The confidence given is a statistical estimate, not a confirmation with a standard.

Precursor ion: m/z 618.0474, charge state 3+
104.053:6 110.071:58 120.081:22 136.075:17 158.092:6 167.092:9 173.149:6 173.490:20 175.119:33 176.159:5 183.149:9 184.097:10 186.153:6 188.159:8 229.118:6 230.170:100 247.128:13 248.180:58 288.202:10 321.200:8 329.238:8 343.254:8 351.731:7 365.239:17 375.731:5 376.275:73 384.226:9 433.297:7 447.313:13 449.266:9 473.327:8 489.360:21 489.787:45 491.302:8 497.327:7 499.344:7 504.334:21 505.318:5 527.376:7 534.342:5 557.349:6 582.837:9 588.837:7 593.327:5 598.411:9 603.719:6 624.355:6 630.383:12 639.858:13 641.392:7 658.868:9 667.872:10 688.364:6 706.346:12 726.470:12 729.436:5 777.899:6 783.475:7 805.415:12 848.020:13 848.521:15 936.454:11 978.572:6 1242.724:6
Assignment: [TMT6plex]-GPIIPEK[TMT6plex]IEELR
Confidence in the match: fairly high, 90%
PTMs: a TMT 6/10/11-plex tag on the N-terminus and a TMT 6/10/11-plex tag on K7
Theoretical neutral mass: 1851.1235 Da
Precursor mass error: -1.7 ppm
Cleavages seen: 5 of 11
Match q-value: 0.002
Measured neutral mass: 1851.120 Da
Residues whose order the peaks leave open: P2-I3, P5-E10
Marked peaks:
104.053 6 none
110.071 58 none
120.081 22 none
136.075 17 none
158.092 6 y1-NH3
167.092 9 none
173.149 6 none
173.490 20 none
175.119 33 y1
176.159 5 none
183.149 9 none
184.097 10 none
186.153 6 none
188.159 8 none
229.118 6 none
230.170 100 tag ion
247.128 13 none
248.180 58 none
288.202 10 y2
321.200 8 none
329.238 8 none
343.254 8 none
351.731 7 none
365.239 17 none
375.731 5 none
376.275 73 none
384.226 9 none
433.297 7 none
447.313 13 none
449.266 9 none
473.327 8 none
489.360 21 none
489.787 45 none
491.302 8 none
497.327 7 b3
499.344 7 none
504.334 21 none
505.318 5 none
527.376 7 none
534.342 5 none
557.349 6 none
582.837 9 none
588.837 7 none
593.327 5 none
598.411 9 none
603.719 6 none
624.355 6 none
630.383 12 none
639.858 13 none
641.392 7 none
658.868 9 none
667.872 10 none
688.364 6 none
706.346 12 none
726.470 12 none
729.436 5 none
777.899 6 none
783.475 7 y11^2+
805.415 12 none
848.020 13 none
848.521 15 none
936.454 11 none
978.572 6 none
1242.724 6 y8

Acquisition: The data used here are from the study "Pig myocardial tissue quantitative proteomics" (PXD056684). Sample origin: Sus scrofa domesticus. Sample conditions: strain: Large White; material: myocardial tissue. Protein cleavage by trypsin. Instrument: Orbitrap Fusion (fragmentation by HCD).